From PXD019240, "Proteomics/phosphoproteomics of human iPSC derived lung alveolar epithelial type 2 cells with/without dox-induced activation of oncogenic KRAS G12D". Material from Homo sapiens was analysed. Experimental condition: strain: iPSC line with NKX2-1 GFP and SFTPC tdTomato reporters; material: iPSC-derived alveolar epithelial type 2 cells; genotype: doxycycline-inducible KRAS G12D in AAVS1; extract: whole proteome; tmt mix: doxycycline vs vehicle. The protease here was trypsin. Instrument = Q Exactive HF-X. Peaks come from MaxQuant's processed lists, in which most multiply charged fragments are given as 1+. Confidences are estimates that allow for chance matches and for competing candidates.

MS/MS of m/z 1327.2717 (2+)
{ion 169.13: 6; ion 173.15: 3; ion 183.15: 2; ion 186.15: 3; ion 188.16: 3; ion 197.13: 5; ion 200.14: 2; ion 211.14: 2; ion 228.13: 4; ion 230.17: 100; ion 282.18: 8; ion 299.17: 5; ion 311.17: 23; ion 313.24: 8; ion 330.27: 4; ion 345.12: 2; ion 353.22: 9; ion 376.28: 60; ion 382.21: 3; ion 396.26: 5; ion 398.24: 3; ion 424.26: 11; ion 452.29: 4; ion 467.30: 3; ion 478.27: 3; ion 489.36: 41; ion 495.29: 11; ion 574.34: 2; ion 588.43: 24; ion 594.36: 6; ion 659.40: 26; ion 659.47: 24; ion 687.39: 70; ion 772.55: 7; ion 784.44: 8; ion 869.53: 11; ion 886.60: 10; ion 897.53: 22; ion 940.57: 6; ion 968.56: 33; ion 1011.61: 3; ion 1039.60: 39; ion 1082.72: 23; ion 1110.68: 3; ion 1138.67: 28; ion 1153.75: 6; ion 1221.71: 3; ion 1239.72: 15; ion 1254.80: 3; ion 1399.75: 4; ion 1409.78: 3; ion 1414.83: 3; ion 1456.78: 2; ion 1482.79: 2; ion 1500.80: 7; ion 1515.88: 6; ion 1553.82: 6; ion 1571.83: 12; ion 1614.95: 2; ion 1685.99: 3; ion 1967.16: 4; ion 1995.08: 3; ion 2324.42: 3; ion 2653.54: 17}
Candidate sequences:
  (ac)-ASEK(tmt)PLAAVTC(cam)TAPVNIAVIK(tmt) (99%)
Chemical formula: C113[13C]8H207N27[15N]2O34S
Monoisotopic mass: 2652.5290 Da
Mass error: -0.1 ppm
Intensity explained: 94%
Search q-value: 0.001
Protein: Diphosphomevalonate decarboxylase (MVD, P53602)
Location: 2-22
Protein's organism: Homo sapiens
Observed mass: 2652.529 Da
Labelled peaks:
int(PV-CO)	169.13
int(PL-CO)	183.15
int(PV)	197.13
int(NI-CO)	200.14
int(PL)	211.14
int(NI)	228.13
cleaved tag	230.17
int(NIA)	299.17
int(PVN)	311.17
int(PLAA)	353.22
y1	376.28
int(APVN)	382.21
int(VNIA)	398.24
int(PVNI)	424.26
int(PLAAV)	452.29
y2	489.36
int(PVNIA)	495.29
int(SEK(tmt))	574.34
y3	588.43
int(PVNIAV)	594.36
a4	659.40
y4	659.47
b4	687.39
y5	772.55
b5	784.44
a6	869.53
y6	886.60
b6	897.53
a7	940.57
b7	968.56
a8	1011.61
b8	1039.60
y8	1082.72
a9	1110.68
b9	1138.67
y9	1153.75
b10-H2O	1221.71
b10	1239.72
y10	1254.80
b11	1399.75
y11	1414.83
b12-H2O	1482.79
b12	1500.80
y12	1515.88
b13-H2O	1553.82
b13	1571.83
y13	1614.95
y14	1685.99
y17	1967.16
b17	1995.08
y18	2324.42
precursor	2653.54